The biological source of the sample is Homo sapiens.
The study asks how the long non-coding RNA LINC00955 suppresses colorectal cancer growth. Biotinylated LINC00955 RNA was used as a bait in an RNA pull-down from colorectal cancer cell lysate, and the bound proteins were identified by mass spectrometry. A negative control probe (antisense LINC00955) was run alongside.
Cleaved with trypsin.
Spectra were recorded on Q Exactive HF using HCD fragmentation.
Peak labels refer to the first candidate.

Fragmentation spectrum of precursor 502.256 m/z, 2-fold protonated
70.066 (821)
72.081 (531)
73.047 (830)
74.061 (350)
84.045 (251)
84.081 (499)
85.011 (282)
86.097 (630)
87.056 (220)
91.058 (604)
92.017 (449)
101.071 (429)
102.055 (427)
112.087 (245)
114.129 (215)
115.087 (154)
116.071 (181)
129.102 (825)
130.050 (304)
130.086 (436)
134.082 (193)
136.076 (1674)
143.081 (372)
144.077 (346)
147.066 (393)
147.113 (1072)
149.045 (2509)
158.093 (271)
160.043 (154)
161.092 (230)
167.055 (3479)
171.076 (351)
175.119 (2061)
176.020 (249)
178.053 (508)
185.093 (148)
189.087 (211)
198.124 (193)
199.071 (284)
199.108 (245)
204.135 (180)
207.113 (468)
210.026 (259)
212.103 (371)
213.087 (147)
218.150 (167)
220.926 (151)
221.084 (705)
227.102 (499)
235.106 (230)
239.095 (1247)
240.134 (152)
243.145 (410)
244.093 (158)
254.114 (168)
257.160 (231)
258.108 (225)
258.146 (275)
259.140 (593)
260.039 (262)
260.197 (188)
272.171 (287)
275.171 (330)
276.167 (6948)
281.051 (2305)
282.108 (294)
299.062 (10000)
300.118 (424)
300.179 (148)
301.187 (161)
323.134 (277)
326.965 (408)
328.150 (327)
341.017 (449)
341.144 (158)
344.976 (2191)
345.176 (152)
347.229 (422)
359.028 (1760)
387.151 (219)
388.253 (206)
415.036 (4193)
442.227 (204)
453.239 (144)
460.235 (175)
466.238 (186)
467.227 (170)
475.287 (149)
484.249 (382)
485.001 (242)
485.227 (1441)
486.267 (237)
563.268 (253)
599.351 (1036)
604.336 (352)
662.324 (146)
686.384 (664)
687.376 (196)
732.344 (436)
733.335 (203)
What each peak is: y1 +K (147.113), y2 +Q (275.171), y3 +L (388.253), y5 +PN (599.351), y5^2+ (300.179), y6 +S (686.384), b1 +[Acetyl]-S (130.050), y1-H2O (129.102), y1-NH3 (130.086), y2-H2O (257.160), y2-NH3 (258.146), b2-H2O (199.071), b3-H2O (300.118), b4-H2O (387.151), a1 (102.055), a2 (189.087), immonium P (70.066), immonium T (74.061), immonium Q-NH3 (84.045), immonium K-NH3 (84.081), immonium L/I (86.097), immonium N (87.056), immonium Q (101.071)
Candidate sequences:
* [Acetyl]-SSTSPNLQK | 0.90
Explained intensity: 15%
Bonds covered: 6 of 8
Precursor neutral mass: 1002.497 Da